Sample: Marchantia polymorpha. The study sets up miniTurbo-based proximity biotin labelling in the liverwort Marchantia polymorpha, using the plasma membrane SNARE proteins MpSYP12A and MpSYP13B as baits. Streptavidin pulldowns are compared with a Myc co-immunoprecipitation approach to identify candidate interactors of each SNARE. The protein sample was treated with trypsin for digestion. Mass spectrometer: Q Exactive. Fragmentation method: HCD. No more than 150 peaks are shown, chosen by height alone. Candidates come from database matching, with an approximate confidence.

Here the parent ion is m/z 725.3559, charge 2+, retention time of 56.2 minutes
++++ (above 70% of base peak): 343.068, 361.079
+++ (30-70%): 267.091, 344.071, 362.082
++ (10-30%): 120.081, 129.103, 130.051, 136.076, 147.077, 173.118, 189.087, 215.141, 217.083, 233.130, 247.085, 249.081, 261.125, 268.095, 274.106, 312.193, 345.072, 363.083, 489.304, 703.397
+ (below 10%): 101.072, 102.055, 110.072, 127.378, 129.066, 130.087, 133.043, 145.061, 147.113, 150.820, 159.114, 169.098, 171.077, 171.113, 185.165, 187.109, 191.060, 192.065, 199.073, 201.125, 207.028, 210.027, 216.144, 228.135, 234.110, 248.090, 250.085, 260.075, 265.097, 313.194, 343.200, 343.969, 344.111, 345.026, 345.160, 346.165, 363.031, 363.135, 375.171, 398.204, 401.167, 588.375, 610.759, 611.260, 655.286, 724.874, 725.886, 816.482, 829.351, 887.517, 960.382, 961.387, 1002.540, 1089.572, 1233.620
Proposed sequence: SEGSSDAIDVGTALK, 99%
Mods: none | Elemental formula: C59H100N16O26 | Theoretical neutral mass: 1448.6995 Da | Explained intensity: 18% | Source protein: S1 motif domain-containing protein (Mp_4g07550, A0AAF6B7G6) | Protein's organism: Marchantia polymorpha | Order not shown by the fragments: S1-E2, G11-L14
Fragment annotation: 102.055 (immonium E), 129.103 (y1-H2O+), 130.087 (y1-NH3+), 147.113 (y1+), 189.087 (a2+), 199.073 (b2-H2O+), 217.083 (b2+), 274.106 (b3+), 343.200 (y7-H2O++), 489.304 (y5+), 588.375 (y6+), 703.397 (y7+), 816.482 (y8+), 887.517 (y9+), 1002.540 (y10+), 1089.572 (y11+), 1233.620 (y13+)